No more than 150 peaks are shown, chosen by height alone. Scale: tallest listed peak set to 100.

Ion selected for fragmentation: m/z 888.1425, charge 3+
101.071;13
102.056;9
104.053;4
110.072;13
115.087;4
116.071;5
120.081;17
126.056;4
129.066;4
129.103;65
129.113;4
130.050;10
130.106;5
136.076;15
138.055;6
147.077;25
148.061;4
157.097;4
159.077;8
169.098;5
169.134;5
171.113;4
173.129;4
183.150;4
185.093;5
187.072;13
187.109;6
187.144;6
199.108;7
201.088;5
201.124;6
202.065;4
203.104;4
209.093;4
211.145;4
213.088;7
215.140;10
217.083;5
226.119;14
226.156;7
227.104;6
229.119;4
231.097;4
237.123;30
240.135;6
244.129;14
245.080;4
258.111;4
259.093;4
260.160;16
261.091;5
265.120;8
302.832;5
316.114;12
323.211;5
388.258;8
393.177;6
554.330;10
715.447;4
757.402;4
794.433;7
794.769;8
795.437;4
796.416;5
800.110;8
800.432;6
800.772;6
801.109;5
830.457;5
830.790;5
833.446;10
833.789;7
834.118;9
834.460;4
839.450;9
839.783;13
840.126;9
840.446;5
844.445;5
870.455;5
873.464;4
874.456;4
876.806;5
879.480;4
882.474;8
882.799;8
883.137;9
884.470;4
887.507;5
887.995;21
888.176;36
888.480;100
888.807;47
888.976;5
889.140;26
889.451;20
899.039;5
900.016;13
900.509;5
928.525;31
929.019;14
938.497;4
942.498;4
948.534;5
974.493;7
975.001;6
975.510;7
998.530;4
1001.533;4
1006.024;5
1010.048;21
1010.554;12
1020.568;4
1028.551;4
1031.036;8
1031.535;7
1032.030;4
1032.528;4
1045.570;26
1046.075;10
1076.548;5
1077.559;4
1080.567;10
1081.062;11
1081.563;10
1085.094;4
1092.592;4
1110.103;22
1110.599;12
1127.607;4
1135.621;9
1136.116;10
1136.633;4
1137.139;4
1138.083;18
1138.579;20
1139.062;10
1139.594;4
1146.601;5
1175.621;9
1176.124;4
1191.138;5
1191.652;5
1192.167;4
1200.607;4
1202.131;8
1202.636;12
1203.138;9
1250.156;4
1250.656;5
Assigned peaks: 147.077 y1 +Q; 260.160 y2 +L; 388.258 y3 +K; 715.447 y6 +LVD; 830.457 y7 +D; 1020.568 y17^2+; 1085.094 y18^2+ +E; 1135.621 y19^2+ +T; 265.120 b2 +TY; 393.177 b3 +Q; 796.416 b13^2+; 974.493 b16^2+ +LQD; 1031.036 b17^2+ +L; 1080.567 b18^2+ +V; 1138.083 b19^2+ +D; 1202.131 b20^2+ +K; 129.066 y1-H2O; 130.050 y1-NH3; 1191.138 y20-NH3^2+; 844.445 b14-NH3^2+; 1250.156 b21-NH3^2+; 237.123 a2; 882.474 parent-NH3^3+; 101.071 Q immonium; 102.056 E immonium; 129.113 R immonium; 136.076 Y immonium; 975.001 b16^2+ M+1; 975.510 b16^2+ M+2; 1031.535 b17^2+ M+1; 1032.030 b17^2+ M+2; 1032.528 b17^2+ M+3; 1081.062 b18^2+ M+1; 1081.563 b18^2+ M+2; 1136.116 y19^2+ M+1; 1138.579 b19^2+ M+1; 1202.636 b20^2+ M+1; 1203.138 b20^2+ M+2; 1250.656 b21-NH3^2+ M+1
Putative IDs:
* TYQTEEDKKNVVRLQDLVDKLQ, 99%
Mods: none | Precursor error: +3.1 ppm | Matched intensity: 26% | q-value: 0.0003 | Order not fixed by the main ion series: T1-Y2, E6-R13, L14-Q15

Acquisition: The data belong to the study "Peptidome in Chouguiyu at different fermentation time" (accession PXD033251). Sample origin: Siniperca chuatsi. The sample: material: fermented fish (Chouguiyu); treatment: spontaneous fermentation; time: 8 days fermentation; extract: peptide extract (0.01 M HCl, ethanol deproteinised). No enzymatic digestion preceded the measurement of these peptides. MS2 spectra: HCD, acquired on Q Exactive HF.